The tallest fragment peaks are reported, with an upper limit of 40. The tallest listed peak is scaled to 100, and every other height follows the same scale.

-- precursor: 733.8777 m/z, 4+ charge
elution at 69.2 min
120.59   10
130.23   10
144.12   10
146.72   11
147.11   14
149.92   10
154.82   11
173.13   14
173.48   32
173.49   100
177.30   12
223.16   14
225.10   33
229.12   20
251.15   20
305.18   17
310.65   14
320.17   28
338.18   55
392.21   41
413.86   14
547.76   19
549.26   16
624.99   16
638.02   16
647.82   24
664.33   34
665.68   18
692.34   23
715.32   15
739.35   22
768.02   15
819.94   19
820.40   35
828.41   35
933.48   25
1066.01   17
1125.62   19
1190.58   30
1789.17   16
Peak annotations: y1 +K at 147.11, y3 +TG at 305.18, y4 +S at 392.21, y6 +YH at 692.34, y7 +Q at 820.40, y8 +I at 933.48, y10 +EQ at 1190.58, y11^2 +H at 664.33, y14^2 +LVV at 819.94, b3 +LSH at 338.18, b11^2 at 647.82, b3-H2O at 320.17, a2 at 173.13
Candidate sequences: {"LSHILEMDHFALVVHEQIQYHSTGK": "90%"}
Monoisotopic mass: 2931.4701 Da
Intensity explained: 40%
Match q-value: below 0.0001
Taxon: Homo sapiens
Precursor neutral mass: 2931.482 Da
Order not fixed by the main ion series: L1-H3, I4-A11, L12-V14, E16-Q17, Y20-H21, T23-G24

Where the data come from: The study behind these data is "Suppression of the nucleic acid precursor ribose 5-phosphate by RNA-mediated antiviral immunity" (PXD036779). Sample source (organism): Homo sapiens. Conditions of this sample: strain: HEK293 (PKR suppressed); material: cells; time: 48 h after transfection; extract: GFP-Trap pull-down, tryptic digest. Proteolysis was carried out with trypsin. Instrument for these spectra: Orbitrap Fusion.